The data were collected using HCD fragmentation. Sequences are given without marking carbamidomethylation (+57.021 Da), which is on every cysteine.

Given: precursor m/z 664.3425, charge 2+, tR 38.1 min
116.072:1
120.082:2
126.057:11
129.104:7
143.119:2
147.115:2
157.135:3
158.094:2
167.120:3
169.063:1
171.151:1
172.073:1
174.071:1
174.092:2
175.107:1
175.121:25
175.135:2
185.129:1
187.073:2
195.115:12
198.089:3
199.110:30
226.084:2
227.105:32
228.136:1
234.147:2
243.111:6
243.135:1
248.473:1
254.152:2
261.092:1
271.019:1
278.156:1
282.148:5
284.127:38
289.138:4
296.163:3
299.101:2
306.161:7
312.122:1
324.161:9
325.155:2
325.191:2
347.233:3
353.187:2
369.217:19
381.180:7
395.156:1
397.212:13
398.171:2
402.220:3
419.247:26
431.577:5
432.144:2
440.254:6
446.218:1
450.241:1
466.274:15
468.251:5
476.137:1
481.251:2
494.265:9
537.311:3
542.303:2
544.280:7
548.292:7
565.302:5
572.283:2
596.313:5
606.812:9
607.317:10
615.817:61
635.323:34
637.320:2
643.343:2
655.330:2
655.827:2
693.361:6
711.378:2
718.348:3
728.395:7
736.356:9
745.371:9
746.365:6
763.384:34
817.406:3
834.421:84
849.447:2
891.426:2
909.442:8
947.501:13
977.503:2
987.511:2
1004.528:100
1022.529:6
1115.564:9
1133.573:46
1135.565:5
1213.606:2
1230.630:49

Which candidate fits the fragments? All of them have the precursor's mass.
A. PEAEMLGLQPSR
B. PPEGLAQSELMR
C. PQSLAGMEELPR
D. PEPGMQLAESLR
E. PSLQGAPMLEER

Best fit: B
The number of matched b and y ions is 4 for A, 20 for B, 4 for C, 8 for D and 3 for E.

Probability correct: 99%
Peak annotations: 1004.528 y9, 834.421 y7, 615.817 y11++, 1230.630 y11, 1133.573 y10, 284.127 int PEG, 635.323 y5, 763.384 y6, 227.105 int PE, 199.110 int PE-CO, 419.247 y3, 175.121 y1, 466.274 a5, 947.501 y8, 397.212 int PEGL, 195.115 b2, 607.317 y11-H2O++ isotope, 324.161 b3, 494.265 b5, 1115.564 y10-H2O, 745.371 y6-H2O, 606.812 y11-H2O++, 909.442 b9, 381.180 b4, 306.161 y2, 548.292 y4, 1022.529 b10, 693.361 b7, 746.365 y6-NH3, 565.302 b6, 596.313 int PEGLAQ, 1135.565 b11-H2O, 468.251 int PEGLA, 289.138 y2-NH3, 537.311 a6, 402.220 y3-NH3, 296.163 a3, 157.135 int LA-CO, 167.120 a2, 655.827 parent-NH3++, 187.073 int EG, 158.094 y1-NH3, 891.426 b9-H2O, 353.187 a4, 1213.606 y11-NH3, 987.511 y9-NH3, 243.135 int EL, 185.129 int LA, 169.063 int EG-H2O